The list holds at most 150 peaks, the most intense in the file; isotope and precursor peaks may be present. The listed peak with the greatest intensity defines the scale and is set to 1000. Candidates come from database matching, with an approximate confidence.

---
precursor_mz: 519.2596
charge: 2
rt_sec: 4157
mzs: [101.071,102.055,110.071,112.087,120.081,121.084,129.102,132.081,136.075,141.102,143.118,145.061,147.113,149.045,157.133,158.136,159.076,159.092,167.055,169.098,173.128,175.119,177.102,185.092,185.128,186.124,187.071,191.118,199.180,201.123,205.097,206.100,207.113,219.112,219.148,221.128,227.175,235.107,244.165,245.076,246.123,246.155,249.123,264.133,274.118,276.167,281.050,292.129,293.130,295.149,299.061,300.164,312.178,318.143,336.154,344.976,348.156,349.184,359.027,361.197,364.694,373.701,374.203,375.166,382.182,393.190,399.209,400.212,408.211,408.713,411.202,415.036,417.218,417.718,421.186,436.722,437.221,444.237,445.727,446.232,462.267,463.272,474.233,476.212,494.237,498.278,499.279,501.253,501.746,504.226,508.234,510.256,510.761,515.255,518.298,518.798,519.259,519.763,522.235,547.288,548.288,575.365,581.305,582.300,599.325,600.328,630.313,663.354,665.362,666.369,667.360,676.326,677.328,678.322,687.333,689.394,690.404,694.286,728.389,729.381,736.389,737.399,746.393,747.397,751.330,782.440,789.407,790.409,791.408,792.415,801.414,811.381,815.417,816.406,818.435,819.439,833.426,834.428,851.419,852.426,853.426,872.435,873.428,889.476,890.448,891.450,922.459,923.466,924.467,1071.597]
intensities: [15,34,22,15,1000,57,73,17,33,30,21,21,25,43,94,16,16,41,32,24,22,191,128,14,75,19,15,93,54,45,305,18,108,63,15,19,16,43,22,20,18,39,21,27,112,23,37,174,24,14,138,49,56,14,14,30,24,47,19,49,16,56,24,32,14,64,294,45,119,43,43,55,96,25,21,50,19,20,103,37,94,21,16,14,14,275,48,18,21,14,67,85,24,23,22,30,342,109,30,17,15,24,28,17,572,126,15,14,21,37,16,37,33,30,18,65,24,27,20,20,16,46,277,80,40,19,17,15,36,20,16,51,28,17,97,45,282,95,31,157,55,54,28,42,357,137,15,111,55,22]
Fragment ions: y1 175.12 | y2 312.18 | y3 399.21 | y4 498.28 | y5 599.33 | y5²⁺ 300.16 | y6 746.39 | y6²⁺ 373.70 | y7 833.43 | y7²⁺ 417.22 | y8 890.45 | y8²⁺ 445.73 | b2 205.10 | b3 292.13 | y2-NH3 295.15 | y3-NH3 382.18 | y5-NH3 582.30 | y6-H2O 728.39 | y6-H2O²⁺ 364.69 | y7-H2O 815.42 | y7-NH3 816.41 | y7-H2O²⁺ 408.21 | y8-H2O 872.44 | y8-H2O²⁺ 436.72 | b3-H2O 274.12 | b4-H2O 421.19 | b5-H2O 522.24 | a2 177.10 | a3 264.13 | precursor-H2O²⁺ 510.26 | precursor²⁺ 519.26 | int(GS) 145.06 | int(TV-CO) 173.13 | int(TV) 201.12 | int(SF-CO) 207.11 | int(FT-CO) 221.13 | int(SF) 235.11 | int(FT) 249.12 | int(SFT-H2O) 318.14 | int(SFT) 336.15 | immonium H 110.07 | immonium R-NH3 112.09 | immonium F 120.08 | immonium F iso1 121.08 | b2 iso1 206.10 | b3 iso1 293.13 | y6²⁺ iso1 374.20 | y3 iso1 400.21 | y7-H2O²⁺ iso1 408.71 | y7²⁺ iso1 417.72 | y8-H2O²⁺ iso1 437.22 | y8²⁺ iso1 446.23 | y4 iso1 499.28 | precursor-H2O²⁺ iso1 510.76 | precursor²⁺ iso1 519.76 | y5 iso1 600.33 | y6 iso1 747.40 | y7 iso1 834.43 | y8 iso1 891.45
Sequence: FGSFTVSHR
Reliability: high, 99%
Chemical formula: C47H68N14O13 | Mass error: -4.2 ppm | Measured neutral mass: 1036.505 Da | Order not shown by the fragments: none

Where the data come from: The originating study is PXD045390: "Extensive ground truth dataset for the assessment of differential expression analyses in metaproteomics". Protein cleavage by trypsin. Acquired on Orbitrap Exploris 480 with HCD.